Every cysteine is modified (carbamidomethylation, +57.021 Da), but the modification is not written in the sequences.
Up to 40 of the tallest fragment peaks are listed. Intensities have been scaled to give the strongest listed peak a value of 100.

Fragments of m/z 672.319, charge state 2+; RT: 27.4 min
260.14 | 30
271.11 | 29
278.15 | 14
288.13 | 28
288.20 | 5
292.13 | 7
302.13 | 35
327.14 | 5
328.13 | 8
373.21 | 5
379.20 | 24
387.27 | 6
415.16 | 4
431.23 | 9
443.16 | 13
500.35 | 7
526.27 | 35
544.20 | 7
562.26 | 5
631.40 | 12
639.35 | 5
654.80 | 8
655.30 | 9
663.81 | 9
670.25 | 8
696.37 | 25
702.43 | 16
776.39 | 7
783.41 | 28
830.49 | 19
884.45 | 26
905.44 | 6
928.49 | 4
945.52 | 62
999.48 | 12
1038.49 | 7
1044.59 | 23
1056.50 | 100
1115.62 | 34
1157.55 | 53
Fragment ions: 278.15 [y_2 +MK]; 379.20 [y_3 +T]; 526.27 [y_4 +F]; 639.35 [y_5 +I]; 696.37 [y_6 +G]; 783.41 [y_7 +S]; 884.45 [y_8 +T]; 999.48 [y_9 +D]; 1056.50 [y_10 +G]; 1157.55 [y_11 +T]; 288.13 [b_2 +WT]; 1038.49 [y_10-H2O]; 327.14 [b_3-H2O]; 260.14 [a_2]; 663.81 [parent-NH3(2+)]
Hits:
1) WTGDTSGIFTMK (very high)
Modifications: none
Theoretical neutral mass: 1342.6227 Da
Share of listed intensity explained: 53%
Bond coverage: 10 of 11
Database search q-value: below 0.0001
From protein: TIGR02265 family protein (MXAN_7352, Q1CVW3)
Position in protein: 143-154
Taxon: Myxococcus xanthus
Measured neutral mass: 1342.623 Da
Residues the ladder does not order: M11-K12

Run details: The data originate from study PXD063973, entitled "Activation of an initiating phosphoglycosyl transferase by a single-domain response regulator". Organism: Myxococcus xanthus DK 1622. Sample conditions: strain: DK1622 background; material: cells. The digest was prepared with trypsin. Fragmentation was carried out by HCD, with Orbitrap Exploris 480 as the instrument.